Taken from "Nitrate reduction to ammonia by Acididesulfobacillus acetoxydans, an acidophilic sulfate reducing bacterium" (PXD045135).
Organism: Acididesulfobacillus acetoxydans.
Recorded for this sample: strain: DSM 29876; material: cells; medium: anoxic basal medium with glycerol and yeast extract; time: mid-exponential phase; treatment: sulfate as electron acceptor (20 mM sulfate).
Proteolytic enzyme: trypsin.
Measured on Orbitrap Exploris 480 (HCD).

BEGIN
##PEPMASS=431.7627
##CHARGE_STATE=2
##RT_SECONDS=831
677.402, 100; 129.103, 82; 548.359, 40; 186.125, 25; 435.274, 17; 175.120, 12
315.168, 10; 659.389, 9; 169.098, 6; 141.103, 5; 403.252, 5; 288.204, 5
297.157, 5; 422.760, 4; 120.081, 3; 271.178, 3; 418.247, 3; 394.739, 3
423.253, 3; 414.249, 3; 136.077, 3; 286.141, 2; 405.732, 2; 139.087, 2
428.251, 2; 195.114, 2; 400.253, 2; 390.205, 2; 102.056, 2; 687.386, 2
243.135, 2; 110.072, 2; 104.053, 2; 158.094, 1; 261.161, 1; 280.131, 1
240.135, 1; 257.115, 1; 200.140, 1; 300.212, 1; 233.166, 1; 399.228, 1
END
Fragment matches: 102.06 [imm(E)]; 120.08 [imm(F)]; 158.09 [y1-NH3]; 169.10 [b2-NH3]; 175.12 [y1]; 186.13 [b2]; 233.17 [internal LF-CO]; 243.14 [internal EL]; 261.16 [internal LF]; 271.18 [y2-NH3]; 288.20 [y2]; 297.16 [b3-H2O]; 315.17 [b3]; 390.21 [internal ELF]; 394.74 [y6-NH3^2]; 403.25 [y6^2]; 418.25 [y3-NH3]; 422.76 [precursor-H2O^2]; 423.25 [precursor-NH3^2]; 428.25 [b4]; 435.27 [y3]; 548.36 [y4]; 659.39 [y5-H2O]; 677.40 [y5]
Possible sequences: {"GKELFLR": 0.99}
Mods: none
Theoretical neutral mass: 861.5072 Da
Mass error: +4.2 ppm
Share of listed intensity explained: 70%
From protein: CaiB/baiF CoA-transferase protein C7orf10 homolog (DEACI_1916, A0A8S0WFQ5)
Position in protein: 80-86
Protein's organism: Acididesulfobacillus acetoxydans
Precursor neutral mass: 861.511 Da
Residues the ladder does not order: none